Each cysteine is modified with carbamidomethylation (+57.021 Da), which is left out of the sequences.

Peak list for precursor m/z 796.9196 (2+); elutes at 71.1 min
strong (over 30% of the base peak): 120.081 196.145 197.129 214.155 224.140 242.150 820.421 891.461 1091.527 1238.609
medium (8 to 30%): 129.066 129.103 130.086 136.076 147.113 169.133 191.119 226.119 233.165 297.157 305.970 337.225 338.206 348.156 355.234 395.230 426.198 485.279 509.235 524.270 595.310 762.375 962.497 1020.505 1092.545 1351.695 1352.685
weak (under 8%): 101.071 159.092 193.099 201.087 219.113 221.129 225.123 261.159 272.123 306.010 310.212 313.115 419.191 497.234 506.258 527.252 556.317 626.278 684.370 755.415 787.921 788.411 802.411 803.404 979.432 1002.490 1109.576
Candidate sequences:
1. QIIFAEAPQAETFK (0.99)
Calculated monoisotopic mass: 1591.8246 Da | Error: +0.0 ppm | Bond coverage: 10 of 13 | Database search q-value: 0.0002 | From protein: Elongation factor G (EF-G) (fusA1, Q18CA6) | Residues the ladder does not order: Q1-I2, P8-Q9, T12-F13
Peak identities:
147.113 → y1
395.230 → y3
524.270 → y4
595.310 → y5
820.421 → y7
891.461 → y8
1020.505 → y9
1091.527 → y10
1238.609 → y11
1351.695 → y12
242.150 → b2
355.234 → b3
129.103 → y1-H2O
130.086 → y1-NH3
506.258 → y4-H2O
802.411 → y7-H2O
803.404 → y7-NH3
1002.490 → y9-H2O
224.140 → b2-H2O
225.123 → b2-NH3
337.225 → b3-H2O
338.206 → b3-NH3
485.279 → b4-NH3
556.317 → b5-NH3
684.370 → b6-H2O
755.415 → b7-H2O
101.071 → a1
214.155 → a2
787.921 → parent-H2O^2+
788.411 → parent-NH3^2+
191.119 → int(FA-CO)
201.087 → int(AE)
219.113 → int(FA)
226.119 → int(PQ)
233.165 → int(IF-CO)
261.159 → int(IF)
272.123 → int(AEA)
297.157 → int(APQ)
348.156 → int(FAE)
419.191 → int(FAEA)
426.198 → int(EAPQ)
120.081 → imm. F

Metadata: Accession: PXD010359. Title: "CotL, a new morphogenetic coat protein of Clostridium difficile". Taxonomy: Clostridioides difficile 630. Conditions of this sample: strain: 630; material: spores; extract: total spore proteins, urea 8 M. The sample was digested using trypsin. Mass spectrometer: Q Exactive HF. Fragmentation method: HCD.